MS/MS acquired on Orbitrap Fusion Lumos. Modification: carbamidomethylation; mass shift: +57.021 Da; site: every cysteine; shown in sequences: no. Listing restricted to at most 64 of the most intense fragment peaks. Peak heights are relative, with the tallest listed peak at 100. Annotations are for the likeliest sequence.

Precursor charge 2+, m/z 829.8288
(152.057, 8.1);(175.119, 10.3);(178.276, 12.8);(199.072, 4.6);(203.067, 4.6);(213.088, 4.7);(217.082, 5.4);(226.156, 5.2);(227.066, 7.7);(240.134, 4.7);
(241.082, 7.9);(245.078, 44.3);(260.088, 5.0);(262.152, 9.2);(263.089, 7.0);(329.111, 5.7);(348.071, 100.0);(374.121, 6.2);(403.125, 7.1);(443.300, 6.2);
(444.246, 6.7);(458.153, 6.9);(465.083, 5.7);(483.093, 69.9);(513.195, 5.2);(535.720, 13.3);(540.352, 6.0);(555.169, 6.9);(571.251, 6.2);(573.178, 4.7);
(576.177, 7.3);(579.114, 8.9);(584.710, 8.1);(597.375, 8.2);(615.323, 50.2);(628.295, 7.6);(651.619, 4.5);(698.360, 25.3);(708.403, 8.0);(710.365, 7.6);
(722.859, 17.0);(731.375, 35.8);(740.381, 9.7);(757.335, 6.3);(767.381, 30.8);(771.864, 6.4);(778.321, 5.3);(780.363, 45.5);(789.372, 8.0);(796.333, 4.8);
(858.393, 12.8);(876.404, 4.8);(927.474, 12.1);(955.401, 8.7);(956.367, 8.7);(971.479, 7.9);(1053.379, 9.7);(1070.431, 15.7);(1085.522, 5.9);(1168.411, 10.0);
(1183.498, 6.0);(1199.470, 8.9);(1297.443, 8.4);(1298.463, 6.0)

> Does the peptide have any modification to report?
Yes. To be listed: phosphorylation on T9.

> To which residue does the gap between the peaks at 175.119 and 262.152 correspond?
A residue mass of 87.032, that of serine (S), matches the observed gap of 87.033.

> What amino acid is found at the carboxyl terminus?
Arginine (R)

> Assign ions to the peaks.
y1 +R 175.119, y2 +S 262.152, y5 +PQQ 615.323, y6 +T(ph) 796.333, y7 +C 956.367, y9 +NL 1183.498, b2 +SD 203.067, b3 +G 260.088, y6-H3PO4 698.360, y6-H2O 778.321, y7-H3PO4 858.393, y8-H3PO4 971.479, y9-H3PO4 1085.522, b4-H2O 329.111, b5-H2O 458.153, b6-NH3 573.178

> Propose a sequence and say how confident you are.
SDGSENLCT(ph)PQQSR - very strong

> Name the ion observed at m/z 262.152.
mz=262.152; ion=y2; description=the last 2 residues (SR), charge 1+

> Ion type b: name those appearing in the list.
b2 and b3.

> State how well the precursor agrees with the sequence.
The error is +1.6 ppm, given a calculated m/z of 829.8274.

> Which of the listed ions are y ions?
y1, y2, y5, y6, y7 and y9.